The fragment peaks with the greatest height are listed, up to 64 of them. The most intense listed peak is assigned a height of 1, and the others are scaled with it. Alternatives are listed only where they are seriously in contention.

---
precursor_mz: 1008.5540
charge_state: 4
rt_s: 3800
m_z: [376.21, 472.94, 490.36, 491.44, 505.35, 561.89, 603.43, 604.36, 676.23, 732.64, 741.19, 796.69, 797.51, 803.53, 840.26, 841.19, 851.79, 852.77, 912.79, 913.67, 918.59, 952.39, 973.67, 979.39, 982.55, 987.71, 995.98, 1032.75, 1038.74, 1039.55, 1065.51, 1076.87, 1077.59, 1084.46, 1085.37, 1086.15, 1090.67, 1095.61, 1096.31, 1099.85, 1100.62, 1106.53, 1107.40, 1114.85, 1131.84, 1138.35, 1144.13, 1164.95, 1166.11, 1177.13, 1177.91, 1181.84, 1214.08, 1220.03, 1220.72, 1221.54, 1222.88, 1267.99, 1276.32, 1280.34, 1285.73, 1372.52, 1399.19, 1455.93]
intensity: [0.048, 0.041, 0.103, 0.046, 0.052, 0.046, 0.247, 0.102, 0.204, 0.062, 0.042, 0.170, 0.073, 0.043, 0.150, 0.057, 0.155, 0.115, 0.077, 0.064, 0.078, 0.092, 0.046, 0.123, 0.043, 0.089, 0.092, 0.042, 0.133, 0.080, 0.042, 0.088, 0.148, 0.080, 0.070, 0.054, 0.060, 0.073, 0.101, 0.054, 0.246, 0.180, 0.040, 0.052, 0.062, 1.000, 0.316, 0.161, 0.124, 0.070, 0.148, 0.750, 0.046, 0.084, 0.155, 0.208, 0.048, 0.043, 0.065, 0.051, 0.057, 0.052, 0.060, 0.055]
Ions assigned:
| m/z | ion |
|---|---|
| 376.21 | y1 |
| 490.36 | y2 |
| 491.44 | y2 M+1 |
| 505.35 | b7++ |
| 561.89 | b8++ |
| 603.43 | y3 or b3 |
| 676.23 | b10++ |
| 732.64 | b11++ |
| 796.69 | b12++ |
| 803.53 | y5 |
| 840.26 | b13++ |
| 918.59 | y6 |
| 979.39 | b15++ |
| 1095.61 | y16++ |
| 1100.62 | b18++ |
| 1164.95 | b19++ |
| 1177.13 | y17++ |
| 1220.72 | y18++ |
Top candidate: (+229.16)-IYPHGLVLLDLQSYDGDAQGK(+229.16)EEIDSILNK(+229.16)
Assignment confidence: confident, 99%
Mods: a TMT 6/10/11-plex tag on the N-terminus, a TMT 6/10/11-plex tag on K21 and a TMT 6/10/11-plex tag on K30
Elemental formula: C173[13C]12H295N40[15N]3O56
Explained intensity: 27%
Taxon: Homo sapiens
Measured neutral mass: 4030.187 Da

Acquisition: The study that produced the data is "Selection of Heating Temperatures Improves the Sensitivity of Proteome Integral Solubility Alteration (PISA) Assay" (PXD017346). The biological material was derived from Homo sapiens. Digestion was done with trypsin. Peptides were fragmented with CID and the spectra were recorded on Orbitrap Fusion. Fragment masses are of low resolution, good to about 0.5 m/z.